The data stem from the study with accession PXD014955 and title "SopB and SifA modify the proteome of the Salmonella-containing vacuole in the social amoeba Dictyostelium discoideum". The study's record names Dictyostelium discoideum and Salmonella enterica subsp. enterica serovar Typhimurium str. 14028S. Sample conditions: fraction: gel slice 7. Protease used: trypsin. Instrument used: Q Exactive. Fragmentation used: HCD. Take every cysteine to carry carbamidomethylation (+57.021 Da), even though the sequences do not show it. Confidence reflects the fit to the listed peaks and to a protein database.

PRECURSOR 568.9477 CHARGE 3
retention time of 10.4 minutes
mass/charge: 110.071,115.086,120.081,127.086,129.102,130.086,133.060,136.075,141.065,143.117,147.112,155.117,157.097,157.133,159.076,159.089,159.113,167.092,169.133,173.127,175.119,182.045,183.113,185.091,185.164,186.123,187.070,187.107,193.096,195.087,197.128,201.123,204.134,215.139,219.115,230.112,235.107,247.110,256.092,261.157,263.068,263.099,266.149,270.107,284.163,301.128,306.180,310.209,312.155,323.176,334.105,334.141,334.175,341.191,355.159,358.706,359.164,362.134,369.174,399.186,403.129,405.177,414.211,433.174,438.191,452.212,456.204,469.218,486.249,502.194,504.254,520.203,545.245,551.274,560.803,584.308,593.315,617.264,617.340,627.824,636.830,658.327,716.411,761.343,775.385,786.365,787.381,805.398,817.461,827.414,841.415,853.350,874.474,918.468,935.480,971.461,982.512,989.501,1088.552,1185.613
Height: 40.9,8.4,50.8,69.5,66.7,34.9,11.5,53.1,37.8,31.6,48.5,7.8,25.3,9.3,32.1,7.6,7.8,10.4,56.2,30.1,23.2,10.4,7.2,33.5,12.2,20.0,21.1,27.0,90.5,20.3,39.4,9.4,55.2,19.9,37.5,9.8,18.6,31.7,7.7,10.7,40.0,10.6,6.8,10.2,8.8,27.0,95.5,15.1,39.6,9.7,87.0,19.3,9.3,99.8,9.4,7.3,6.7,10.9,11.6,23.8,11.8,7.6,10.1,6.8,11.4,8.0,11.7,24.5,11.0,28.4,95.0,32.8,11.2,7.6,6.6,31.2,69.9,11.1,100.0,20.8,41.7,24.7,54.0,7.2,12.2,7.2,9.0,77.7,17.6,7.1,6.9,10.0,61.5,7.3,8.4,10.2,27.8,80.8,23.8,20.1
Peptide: ADM(ox)VSPVDGTVIYHGK (confident, 99%)
Modifications: oxidation on M3
Elemental formula: C74H117N19O25S
Calculated monoisotopic mass: 1703.8189 Da
Precursor error: +1.4 ppm
Matched intensity: 66%
Bonds covered: 14 of 15
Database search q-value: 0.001
Taxon: Dictyostelium discoideum
Identified fragments: 110.071 is imm H, 129.102 is y1-H2O, 130.086 is y1-NH3, 136.075 is imm Y, 147.112 is y1, 157.097 is internal SP-CO, 159.076 is a2, 167.092 is internal HG-CO, 169.133 is internal PV-CO, 173.127 is internal TV-CO, 183.113 is internal TV-H2O, 185.091 is internal SP, 186.123 is y2-H2O, 187.070 is b2, 187.107 is y2-NH3, 195.087 is internal HG, 197.128 is internal PV, 201.123 is internal TV, 204.134 is y2, 219.115 is internal M(ox)V-CO, 247.110 is internal M(ox)V, 263.068 is internal DM(ox), 270.107 is b3-CH4SO, 301.128 is internal YH, 312.155 is internal PVD, 334.105 is b3, 334.141 is internal M(ox)VS, 341.191 is y3, 358.706 is y6++, 362.134 is internal DM(ox)V, 369.174 is b4-CH4SO, 399.186 is internal SPVD, 405.177 is a4, 414.211 is internal IYH, 433.174 is b4, 456.204 is b5-CH4SO, 486.249 is y9-H2O++, 502.194 is b5-H2O, 504.254 is y4, 520.203 is b5, 584.308 is y11-H2O++, 593.315 is y11++, 617.264 is b6, 617.340 is y5, 627.824 is y12-H2O++, 636.830 is y12++, 716.411 is y6, 817.461 is y7, 874.474 is y8, 989.501 is y9, 1185.613 is y11